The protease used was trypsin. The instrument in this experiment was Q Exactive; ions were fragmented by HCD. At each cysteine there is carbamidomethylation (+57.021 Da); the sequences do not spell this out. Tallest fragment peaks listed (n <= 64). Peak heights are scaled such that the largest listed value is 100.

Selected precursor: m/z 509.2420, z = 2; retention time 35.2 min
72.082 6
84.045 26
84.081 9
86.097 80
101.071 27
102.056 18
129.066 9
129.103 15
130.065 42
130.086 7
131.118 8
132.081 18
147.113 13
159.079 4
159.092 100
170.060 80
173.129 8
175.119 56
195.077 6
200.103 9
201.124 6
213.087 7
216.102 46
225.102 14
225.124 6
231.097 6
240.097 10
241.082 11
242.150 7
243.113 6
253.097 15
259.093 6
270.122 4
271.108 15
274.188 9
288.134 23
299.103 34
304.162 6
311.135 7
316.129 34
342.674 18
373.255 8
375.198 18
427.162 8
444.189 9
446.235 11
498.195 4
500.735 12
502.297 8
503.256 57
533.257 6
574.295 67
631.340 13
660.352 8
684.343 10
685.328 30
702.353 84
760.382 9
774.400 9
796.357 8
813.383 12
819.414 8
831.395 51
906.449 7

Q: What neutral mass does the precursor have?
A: Multiplying (m/z − 1.00728) by 2 gives a neutral mass of 1016.469 Da.

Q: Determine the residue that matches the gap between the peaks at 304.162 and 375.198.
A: The gap equals 71.036 and corresponds to alanine (A), which has a residue mass of 71.037.

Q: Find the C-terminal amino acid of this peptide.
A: Residue: arginine (R).

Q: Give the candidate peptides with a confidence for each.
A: WEQAGAAER (99%)

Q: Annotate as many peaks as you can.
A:
175.119 → y1 +R
304.162 → y2 +E
375.198 → y3 +A
446.235 → y4 +A
503.256 → y5 +G
574.295 → y6 +A
702.353 → y7 +Q
831.395 → y8 +E
316.129 → b2 +WE
444.189 → b3 +Q
684.343 → y7-H2O
685.328 → y7-NH3
342.674 → y7-H2O 2+
813.383 → y8-H2O
427.162 → b3-NH3
498.195 → b4-NH3
288.134 → a2
129.066 → AG internal
200.103 → QA internal
84.045 → immonium E-H2O
101.071 → immonium Q
102.056 → immonium E
159.092 → immonium W

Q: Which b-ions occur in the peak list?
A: b2 and b3.

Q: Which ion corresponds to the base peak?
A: The signal at m/z 159.092 corresponds to immonium W, namely the immonium ion of tryptophan.

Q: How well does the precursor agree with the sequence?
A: The calculated m/z equals 509.2411; accordingly, the error equals +1.9 ppm.